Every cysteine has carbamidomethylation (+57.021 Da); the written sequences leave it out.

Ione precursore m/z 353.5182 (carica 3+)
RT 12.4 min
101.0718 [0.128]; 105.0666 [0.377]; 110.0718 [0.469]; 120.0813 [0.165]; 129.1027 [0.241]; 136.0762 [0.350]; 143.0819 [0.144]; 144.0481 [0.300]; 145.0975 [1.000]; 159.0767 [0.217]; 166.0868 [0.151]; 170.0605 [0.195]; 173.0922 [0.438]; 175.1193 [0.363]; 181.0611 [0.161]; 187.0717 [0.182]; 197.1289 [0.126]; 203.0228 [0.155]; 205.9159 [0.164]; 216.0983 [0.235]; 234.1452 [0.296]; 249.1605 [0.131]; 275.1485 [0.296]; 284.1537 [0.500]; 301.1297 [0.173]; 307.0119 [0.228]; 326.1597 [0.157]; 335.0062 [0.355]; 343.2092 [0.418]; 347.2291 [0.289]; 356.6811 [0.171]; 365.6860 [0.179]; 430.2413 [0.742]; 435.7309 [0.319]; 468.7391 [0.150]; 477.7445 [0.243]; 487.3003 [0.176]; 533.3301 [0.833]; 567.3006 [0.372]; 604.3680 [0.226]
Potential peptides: {"SQLYHSPAR": "firm, 99%"}
Modified residues: none
Monoisotopic mass: 1057.5305 Da
Error: +2.1 ppm
Bonds covered: 6 of 8
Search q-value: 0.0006
Protein: ELAV-like protein 1 (ELAVL1, Q15717)
Specificity: one end was not made by the enzyme
Peak annotations:
imm(Q)	101.07
imm(H)	110.07
imm(Y)	136.08
y1	175.12
b2	216.10
y5-H2O++	275.15
y5++	284.15
y3	343.21
y6-H2O++	356.68
y6++	365.69
y4	430.24
y8-NH3++	477.74
y5	567.30

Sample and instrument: The sample under study is from Homo sapiens. Enzymatic digestion was performed using trypsin. The spectra were recorded with HCD fragmentation.